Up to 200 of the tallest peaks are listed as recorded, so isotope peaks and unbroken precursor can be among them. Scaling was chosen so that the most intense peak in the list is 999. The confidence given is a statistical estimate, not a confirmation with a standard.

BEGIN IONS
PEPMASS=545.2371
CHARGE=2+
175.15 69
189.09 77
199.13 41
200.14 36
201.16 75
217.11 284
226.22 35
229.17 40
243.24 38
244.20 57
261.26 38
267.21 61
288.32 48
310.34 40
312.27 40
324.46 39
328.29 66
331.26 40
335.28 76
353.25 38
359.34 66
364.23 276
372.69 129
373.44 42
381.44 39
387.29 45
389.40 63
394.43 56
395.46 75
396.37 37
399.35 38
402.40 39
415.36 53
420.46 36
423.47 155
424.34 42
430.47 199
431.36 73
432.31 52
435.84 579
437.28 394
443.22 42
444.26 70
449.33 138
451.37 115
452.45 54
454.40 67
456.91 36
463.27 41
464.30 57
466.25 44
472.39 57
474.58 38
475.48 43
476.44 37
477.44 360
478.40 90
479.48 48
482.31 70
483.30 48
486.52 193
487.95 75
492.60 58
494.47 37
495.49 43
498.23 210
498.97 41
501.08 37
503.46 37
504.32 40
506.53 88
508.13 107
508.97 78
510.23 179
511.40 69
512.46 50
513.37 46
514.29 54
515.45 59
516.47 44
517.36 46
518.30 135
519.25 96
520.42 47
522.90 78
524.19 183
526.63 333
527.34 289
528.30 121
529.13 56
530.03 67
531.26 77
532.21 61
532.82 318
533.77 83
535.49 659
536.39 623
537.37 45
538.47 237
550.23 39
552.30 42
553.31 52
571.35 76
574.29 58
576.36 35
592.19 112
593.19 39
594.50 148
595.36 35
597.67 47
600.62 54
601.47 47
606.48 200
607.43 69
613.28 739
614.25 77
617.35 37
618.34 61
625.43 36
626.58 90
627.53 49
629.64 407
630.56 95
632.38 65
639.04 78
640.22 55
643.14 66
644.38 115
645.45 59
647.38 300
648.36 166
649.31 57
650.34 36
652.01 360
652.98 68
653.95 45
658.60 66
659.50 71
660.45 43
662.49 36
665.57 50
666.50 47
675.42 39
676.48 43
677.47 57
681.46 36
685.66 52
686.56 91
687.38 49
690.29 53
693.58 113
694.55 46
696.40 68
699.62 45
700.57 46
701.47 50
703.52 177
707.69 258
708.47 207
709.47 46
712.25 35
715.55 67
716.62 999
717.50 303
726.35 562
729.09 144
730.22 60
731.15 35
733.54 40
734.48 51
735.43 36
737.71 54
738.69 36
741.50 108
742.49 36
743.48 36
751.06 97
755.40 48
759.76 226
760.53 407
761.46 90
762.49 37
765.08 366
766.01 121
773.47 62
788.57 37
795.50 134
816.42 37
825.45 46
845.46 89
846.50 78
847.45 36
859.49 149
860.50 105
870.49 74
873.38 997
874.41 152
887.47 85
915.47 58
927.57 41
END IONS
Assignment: SEFIDYC[+57.0215]R - 0.99
PTMs: carbamidomethylation on C7
Monoisotopic mass: 1088.4597 Da
Error: -0.0 ppm
Matched intensity: 19%
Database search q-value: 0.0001
Order taken from the database: S1-E2
Identified fragments:
175.15	y1
498.23	y3
613.28	y4
726.35	y5
873.38	y6
437.28	y6^2
217.11	b2
364.23	b3
592.19	b5
755.40	b6
915.47	b7
199.13	b2-18
574.29	b5-18
189.09	a2
593.19	b5 iso1
614.25	y4 iso1
874.41	y6 iso1

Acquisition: The analysed material came from Magallana gigas. Recorded for this sample: material: gill mitochondria; extract: phosphoprotein-enriched mitochondrial proteins. Peptides were generated by digestion with trypsin. The fragment scans are low resolution (about ±0.5 m/z).